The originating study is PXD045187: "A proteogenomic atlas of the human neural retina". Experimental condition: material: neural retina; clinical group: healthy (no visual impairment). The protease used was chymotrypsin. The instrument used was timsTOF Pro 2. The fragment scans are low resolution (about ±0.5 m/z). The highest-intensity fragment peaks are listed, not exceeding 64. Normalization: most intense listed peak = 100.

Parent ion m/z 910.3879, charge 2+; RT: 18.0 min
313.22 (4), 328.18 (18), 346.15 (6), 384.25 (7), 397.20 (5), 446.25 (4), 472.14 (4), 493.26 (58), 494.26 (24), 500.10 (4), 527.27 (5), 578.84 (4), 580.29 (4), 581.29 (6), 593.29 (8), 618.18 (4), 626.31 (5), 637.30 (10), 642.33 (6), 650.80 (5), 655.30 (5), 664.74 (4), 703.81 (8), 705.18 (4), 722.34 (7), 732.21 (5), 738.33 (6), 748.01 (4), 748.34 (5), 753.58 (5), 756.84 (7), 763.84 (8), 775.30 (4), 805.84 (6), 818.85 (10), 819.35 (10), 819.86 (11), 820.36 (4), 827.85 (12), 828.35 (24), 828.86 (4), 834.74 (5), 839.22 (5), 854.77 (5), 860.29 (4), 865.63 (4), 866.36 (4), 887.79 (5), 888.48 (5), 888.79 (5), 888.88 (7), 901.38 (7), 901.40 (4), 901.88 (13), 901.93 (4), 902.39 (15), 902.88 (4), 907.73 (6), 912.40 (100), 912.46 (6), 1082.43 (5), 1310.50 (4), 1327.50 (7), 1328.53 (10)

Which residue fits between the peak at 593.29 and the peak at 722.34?
That is a gap of 129.05, so it matches glutamate (E) (residue mass 129.04).

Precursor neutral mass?
1818.761 Da. Working: subtract the proton mass 1.00728 from the m/z, then multiply by 2.

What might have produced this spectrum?
ANGGHGVEGSDTTGSPTEF (99%)

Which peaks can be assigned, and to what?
{"493.26": "y4", "580.29": "y5", "637.30": "y6", "738.33": "y7", "494.26": "b6", "593.29": "b7", "722.34": "b8", "866.36": "b10", "1082.43": "b12", "1327.50": "b15", "827.85": "b18(2+)", "1310.50": "b15-17", "703.81": "b16-18(2+)", "818.85": "b18-18(2+)", "901.38": "precursor-18(2+)"}